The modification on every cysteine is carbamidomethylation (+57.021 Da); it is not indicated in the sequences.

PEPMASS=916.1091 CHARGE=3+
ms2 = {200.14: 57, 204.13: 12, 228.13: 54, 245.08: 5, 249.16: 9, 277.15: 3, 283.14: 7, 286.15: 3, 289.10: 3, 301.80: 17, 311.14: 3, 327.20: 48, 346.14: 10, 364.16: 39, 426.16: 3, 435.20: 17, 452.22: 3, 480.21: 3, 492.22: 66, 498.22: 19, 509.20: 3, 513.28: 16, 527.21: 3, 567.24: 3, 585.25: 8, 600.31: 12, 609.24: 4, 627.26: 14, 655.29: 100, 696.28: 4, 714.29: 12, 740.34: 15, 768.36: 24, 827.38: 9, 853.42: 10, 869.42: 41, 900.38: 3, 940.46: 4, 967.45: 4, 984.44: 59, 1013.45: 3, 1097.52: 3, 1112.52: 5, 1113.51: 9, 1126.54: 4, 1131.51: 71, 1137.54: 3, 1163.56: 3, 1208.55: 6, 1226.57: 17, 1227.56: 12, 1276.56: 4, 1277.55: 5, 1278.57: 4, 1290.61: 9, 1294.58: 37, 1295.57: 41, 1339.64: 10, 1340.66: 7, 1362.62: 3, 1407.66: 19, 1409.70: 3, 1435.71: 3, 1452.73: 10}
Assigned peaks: {"y2 +GK": 204.13, "y3 +C": 364.16, "y4 +A": 435.20, "y5 +G": 492.22, "y6 +Y": 655.29, "y7 +I": 768.36, "y9 +DT": 984.44, "y10 +F": 1131.51, "y11 +Y": 1294.58, "y12 +L": 1407.66, "b2 +NI": 228.13, "b3 +V": 327.20, "b4 +W": 513.28, "b5 +S": 600.31, "b8 +PDG": 869.42, "b10 +LD": 1097.52, "b11 +E": 1226.57, "b12 +I": 1339.64, "b13 +L": 1452.73, "y10-H2O": 1113.51, "y11-H2O": 1276.56, "y11-NH3": 1277.55, "b11-H2O": 1208.55, "b13-NH3": 1435.71, "a2": 200.14, "internal DE": 245.08, "internal LY-CO": 249.16, "internal LY": 277.15, "internal YF-CO": 283.14, "internal VW": 286.15, "internal GAC": 289.10, "internal YF": 311.14, "internal YFD": 426.16, "internal PDGLD": 498.22, "internal PDGLDE": 627.26}
Assignment: NIVWSPDGLDEILYFDTIYGACGK 99%
Modifications: only the fixed ones
Molecular formula: C126H184N28O39S
Calculated mass: 2745.2996 Da
Precursor mass error: +2.1 ppm
Bonds covered: 17 of 23

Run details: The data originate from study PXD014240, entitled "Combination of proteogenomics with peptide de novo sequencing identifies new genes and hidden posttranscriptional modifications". The origin of the sample is Sordaria macrospora. Recorded for this sample: strain: R19027 (wild type); genotype: wild type; genome: PRJNA391581; material: mycelium; time: 7 days; medium: BMM liquid medium; method: trypsin digestion, pH 8. The peptides come from proteins digested with trypsin.